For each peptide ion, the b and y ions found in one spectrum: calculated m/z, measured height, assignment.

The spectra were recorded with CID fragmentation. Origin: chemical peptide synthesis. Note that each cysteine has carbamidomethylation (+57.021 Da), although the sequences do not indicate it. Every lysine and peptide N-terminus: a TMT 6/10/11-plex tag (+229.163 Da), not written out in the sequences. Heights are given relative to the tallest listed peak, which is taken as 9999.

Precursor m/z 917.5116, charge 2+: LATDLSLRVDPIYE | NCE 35
m/z = 311.124; I = 100; ion = y2
m/z = 343.254; I = 300; ion = b1
m/z = 414.291; I = 300; ion = b2
m/z = 515.339; I = 200; ion = b3
m/z = 521.261; I = 300; ion = y4
m/z = 550.337; I = 300; ion = b8²⁺
m/z = 599.871; I = 200; ion = b9²⁺
m/z = 630.366; I = 1999; ion = b4
m/z = 657.385; I = 9999; ion = b10²⁺
m/z = 705.911; I = 200; ion = b11²⁺
m/z = 743.450; I = 300; ion = b5
m/z = 762.453; I = 800; ion = b12²⁺
m/z = 830.482; I = 700; ion = b6
m/z = 843.985; I = 1400; ion = b13²⁺
m/z = 891.457; I = 100; ion = y7
m/z = 943.566; I = 100; ion = b7
m/z = 1091.573; I = 200; ion = y9
m/z = 1204.657; I = 1100; ion = y10
m/z = 1313.763; I = 900; ion = b10
m/z = 1420.732; I = 200; ion = y12
m/z = 1491.769; I = 300; ion = y13

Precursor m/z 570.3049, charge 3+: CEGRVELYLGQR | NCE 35
m/z = 175.119; I = 300; ion = y1
m/z = 360.199; I = 900; ion = y3
m/z = 366.687; I = 1800; ion = b4²⁺
m/z = 375.219; I = 100; ion = y6²⁺
m/z = 390.201; I = 600; ion = b1
m/z = 416.221; I = 300; ion = b5²⁺
m/z = 439.740; I = 200; ion = y7²⁺
m/z = 473.283; I = 1300; ion = y4
m/z = 480.742; I = 2199; ion = b6²⁺
m/z = 489.274; I = 300; ion = y8²⁺
m/z = 519.243; I = 3401; ion = b2
m/z = 537.284; I = 1400; ion = b7²⁺
m/z = 576.265; I = 300; ion = b3
m/z = 595.836; I = 9999; ion = y10²⁺
m/z = 618.816; I = 2199; ion = b8²⁺
m/z = 636.346; I = 1300; ion = y5
m/z = 660.357; I = 300; ion = y11²⁺
m/z = 675.358; I = 2199; ion = b9²⁺
m/z = 703.869; I = 1700; ion = b10²⁺
m/z = 732.366; I = 300; ion = b4
m/z = 749.430; I = 1600; ion = y6
m/z = 767.898; I = 2500; ion = b11²⁺
m/z = 878.473; I = 400; ion = y7
m/z = 977.541; I = 700; ion = y8

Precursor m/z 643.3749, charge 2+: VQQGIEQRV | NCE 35
m/z = 274.187; I = 200; ion = y2
m/z = 329.239; I = 1899; ion = b1
m/z = 351.201; I = 200; ion = y6²⁺
m/z = 402.246; I = 6699; ion = y3
m/z = 457.297; I = 1500; ion = b2
m/z = 479.259; I = 200; ion = y8²⁺
m/z = 531.289; I = 600; ion = y4
m/z = 584.835; I = 5898; ion = b8²⁺
m/z = 585.356; I = 6298; ion = b3
m/z = 701.394; I = 1300; ion = y6
m/z = 755.461; I = 3501; ion = b5
m/z = 829.453; I = 900; ion = y7
m/z = 884.504; I = 9999; ion = b6
m/z = 957.511; I = 3401; ion = y8
m/z = 1012.562; I = 900; ion = b7

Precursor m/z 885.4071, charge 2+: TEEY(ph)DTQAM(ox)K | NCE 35
m/z = 331.218; I = 1300; ion = b1
m/z = 376.276; I = 3401; ion = y1
m/z = 460.260; I = 2900; ion = b2
m/z = 523.311; I = 1400; ion = y2
m/z = 589.303; I = 1999; ion = b3
m/z = 591.259; I = 200; ion = y7²⁺
m/z = 594.348; I = 1899; ion = y3
m/z = 655.781; I = 500; ion = y8²⁺
m/z = 720.302; I = 700; ion = y9²⁺
m/z = 722.407; I = 1300; ion = y4
m/z = 823.455; I = 9999; ion = y5
m/z = 832.333; I = 3501; ion = b4
m/z = 938.481; I = 800; ion = y6
m/z = 947.360; I = 9198; ion = b5
m/z = 1048.407; I = 500; ion = b6
m/z = 1176.466; I = 1300; ion = b7
m/z = 1181.511; I = 1300; ion = y7
m/z = 1247.503; I = 2700; ion = b8
m/z = 1310.554; I = 1000; ion = y8
m/z = 1394.538; I = 1400; ion = b9
m/z = 1439.596; I = 100; ion = y9

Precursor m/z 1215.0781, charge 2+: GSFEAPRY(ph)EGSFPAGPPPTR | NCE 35
m/z = 373.219; I = 200; ion = y3
m/z = 374.224; I = 500; ion = b2
m/z = 470.272; I = 600; ion = y4
m/z = 513.772; I = 100; ion = y10²⁺
m/z = 521.292; I = 1100; ion = b3
m/z = 567.325; I = 3200; ion = y5
m/z = 606.804; I = 500; ion = y12²⁺
m/z = 624.346; I = 3200; ion = y6
m/z = 650.335; I = 6699; ion = b4
m/z = 695.383; I = 300; ion = y7
m/z = 702.313; I = 100; ion = b10²⁺
m/z = 721.372; I = 2900; ion = b5
m/z = 728.319; I = 100; ion = y13²⁺
m/z = 745.829; I = 100; ion = b11²⁺
m/z = 792.436; I = 9999; ion = y8
m/z = 806.369; I = 700; ion = y14²⁺
m/z = 818.425; I = 200; ion = b6
m/z = 819.364; I = 300; ion = b12²⁺
m/z = 854.896; I = 1000; ion = y15²⁺
m/z = 867.890; I = 300; ion = b13²⁺
m/z = 890.414; I = 1800; ion = y16²⁺
m/z = 903.409; I = 300; ion = b14²⁺
m/z = 931.919; I = 500; ion = b15²⁺
m/z = 939.505; I = 3999; ion = y9
m/z = 954.936; I = 300; ion = y17²⁺
m/z = 974.526; I = 1100; ion = b7
m/z = 980.446; I = 400; ion = b16²⁺
m/z = 1026.537; I = 1100; ion = y10
m/z = 1028.972; I = 1400; ion = b17²⁺
m/z = 1071.986; I = 1600; ion = y19²⁺
m/z = 1077.498; I = 400; ion = b18²⁺
m/z = 1083.558; I = 6699; ion = y11
m/z = 1128.022; I = 2800; ion = b19²⁺
m/z = 1217.555; I = 200; ion = b8
m/z = 1346.598; I = 3501; ion = b9
m/z = 1403.619; I = 700; ion = b10
m/z = 1455.630; I = 500; ion = y13
m/z = 1490.651; I = 300; ion = b11
m/z = 1611.732; I = 1100; ion = y14
m/z = 1637.720; I = 3701; ion = b12
m/z = 1708.784; I = 2600; ion = y15
m/z = 1734.773; I = 200; ion = b13
m/z = 1779.821; I = 4199; ion = y16
m/z = 1805.810; I = 2199; ion = b14
m/z = 1862.831; I = 2900; ion = b15
m/z = 1908.864; I = 300; ion = y17
m/z = 1959.884; I = 400; ion = b16

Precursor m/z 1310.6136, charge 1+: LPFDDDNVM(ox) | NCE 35
m/z = 587.375; I = 500; ion = b3
m/z = 702.402; I = 5800; ion = b4
m/z = 817.429; I = 3701; ion = b5
m/z = 932.456; I = 8500; ion = b6
m/z = 968.367; I = 4599; ion = y8
m/z = 1046.499; I = 3501; ion = b7
m/z = 1145.568; I = 9999; ion = b8